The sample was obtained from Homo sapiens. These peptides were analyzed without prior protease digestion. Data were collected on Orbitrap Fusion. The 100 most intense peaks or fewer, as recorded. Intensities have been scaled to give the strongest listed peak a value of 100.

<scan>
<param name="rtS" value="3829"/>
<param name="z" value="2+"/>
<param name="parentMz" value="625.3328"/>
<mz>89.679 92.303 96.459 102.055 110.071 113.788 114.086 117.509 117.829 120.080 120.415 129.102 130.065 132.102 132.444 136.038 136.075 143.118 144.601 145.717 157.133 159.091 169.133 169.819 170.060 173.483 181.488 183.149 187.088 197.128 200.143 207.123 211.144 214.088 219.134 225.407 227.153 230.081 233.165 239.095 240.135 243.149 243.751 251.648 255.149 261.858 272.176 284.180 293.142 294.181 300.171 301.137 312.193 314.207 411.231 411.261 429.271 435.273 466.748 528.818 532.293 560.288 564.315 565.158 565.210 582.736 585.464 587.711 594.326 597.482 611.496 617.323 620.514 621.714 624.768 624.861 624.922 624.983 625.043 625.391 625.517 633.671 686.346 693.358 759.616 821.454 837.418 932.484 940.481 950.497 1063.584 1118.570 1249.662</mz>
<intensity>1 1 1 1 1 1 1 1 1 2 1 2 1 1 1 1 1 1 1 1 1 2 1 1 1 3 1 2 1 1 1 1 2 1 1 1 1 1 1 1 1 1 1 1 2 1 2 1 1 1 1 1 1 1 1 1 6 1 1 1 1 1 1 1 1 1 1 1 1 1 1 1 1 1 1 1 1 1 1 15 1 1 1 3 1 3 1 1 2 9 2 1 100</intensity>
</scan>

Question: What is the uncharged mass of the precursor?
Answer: From (m/z − 1.00728) × 2 we get 1248.651 Da.

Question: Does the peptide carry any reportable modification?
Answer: The answer is no.

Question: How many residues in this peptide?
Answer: Its length is 9 residues.

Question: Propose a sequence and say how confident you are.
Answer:
  WLEKEERFL, very high, 99%

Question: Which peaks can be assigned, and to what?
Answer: p (1249.662) | y7 (950.497) | y6 (821.454) | y5 (693.358) | a2 (272.176) | W immonium (159.091) | y8 (1063.584) | F immonium (120.080) | b8 (1118.570) | y3 (435.273) | y4 (564.315) | b2 (300.171) | y7-H2O (932.484) | b5 (686.346) | y8^2 (532.293) | y7-H2O^2 (466.748) | y6^2 (411.231) | y1 (132.102) | E immonium (102.055)